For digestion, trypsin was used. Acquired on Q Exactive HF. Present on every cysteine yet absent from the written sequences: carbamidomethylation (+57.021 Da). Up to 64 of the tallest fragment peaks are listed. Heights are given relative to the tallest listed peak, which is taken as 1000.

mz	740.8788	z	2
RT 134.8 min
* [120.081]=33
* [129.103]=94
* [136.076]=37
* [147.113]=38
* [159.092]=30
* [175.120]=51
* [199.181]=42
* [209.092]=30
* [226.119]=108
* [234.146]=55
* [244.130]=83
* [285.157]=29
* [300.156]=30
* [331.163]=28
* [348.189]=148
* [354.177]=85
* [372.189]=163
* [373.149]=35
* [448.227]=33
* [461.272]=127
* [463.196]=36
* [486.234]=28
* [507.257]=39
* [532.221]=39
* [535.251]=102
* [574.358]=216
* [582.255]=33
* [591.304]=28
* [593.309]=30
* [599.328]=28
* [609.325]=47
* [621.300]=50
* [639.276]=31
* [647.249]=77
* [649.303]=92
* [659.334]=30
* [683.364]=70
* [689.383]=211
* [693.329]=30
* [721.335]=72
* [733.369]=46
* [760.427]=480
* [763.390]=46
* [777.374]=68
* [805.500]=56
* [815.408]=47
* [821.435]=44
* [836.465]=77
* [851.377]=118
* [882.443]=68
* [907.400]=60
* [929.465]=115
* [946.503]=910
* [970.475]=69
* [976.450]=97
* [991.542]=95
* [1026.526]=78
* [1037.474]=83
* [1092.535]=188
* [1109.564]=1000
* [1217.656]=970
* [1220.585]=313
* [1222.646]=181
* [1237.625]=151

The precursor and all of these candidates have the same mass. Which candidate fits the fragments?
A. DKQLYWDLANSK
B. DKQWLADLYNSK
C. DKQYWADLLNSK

Answer: C

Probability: 99%
Peak labels: 129.103 = y1-H2O, 136.076 = Y immonium, 147.113 = y1, 159.092 = W immonium, 226.119 = b2-H2O, 234.146 = y2, 244.130 = b2, 300.156 = int ADL, 331.163 = y3-NH3, 348.189 = y3, 354.177 = b3-H2O, 372.189 = b3, 461.272 = y4, 486.234 = int WADL, 507.257 = a4, 535.251 = b4, 574.358 = y5, 683.364 = y11^2+, 689.383 = y6, 721.335 = b5, 760.427 = y7, 907.400 = b7, 946.503 = y8, 1092.535 = y9-NH3, 1109.564 = y9, 1237.625 = y10